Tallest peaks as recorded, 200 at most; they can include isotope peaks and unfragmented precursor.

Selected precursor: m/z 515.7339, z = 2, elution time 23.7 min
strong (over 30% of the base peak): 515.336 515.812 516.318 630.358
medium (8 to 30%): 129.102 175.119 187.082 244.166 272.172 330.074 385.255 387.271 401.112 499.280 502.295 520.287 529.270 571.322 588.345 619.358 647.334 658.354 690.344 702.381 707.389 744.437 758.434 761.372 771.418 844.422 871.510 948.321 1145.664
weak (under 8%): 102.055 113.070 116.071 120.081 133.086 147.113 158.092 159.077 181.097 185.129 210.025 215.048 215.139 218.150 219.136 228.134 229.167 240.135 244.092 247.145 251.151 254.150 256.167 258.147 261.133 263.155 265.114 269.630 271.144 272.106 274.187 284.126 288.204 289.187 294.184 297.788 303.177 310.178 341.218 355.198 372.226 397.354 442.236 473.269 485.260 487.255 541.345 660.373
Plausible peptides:
#1 C(pyrocam)ADAGADIVR	0.75
Observed mass: 1029.453 Da
Labelled peaks:
y1: 175.119
y2: 274.187
y3: 387.271
y4: 502.295
y6: 630.358
b2: 215.048
b3: 330.074
b4: 401.112
y1-NH3: 158.092
internal DAG: 244.092

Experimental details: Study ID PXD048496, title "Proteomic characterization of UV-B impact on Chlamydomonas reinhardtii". The sample was prepared from Chlamydomonas reinhardtii. Conditions of this sample: material: cells, membrane-enriched pellet; treatment: UV-B; time: 16 h; medium: High Salt Medium. For digestion, trypsin was used. The data come from Q Exactive HF.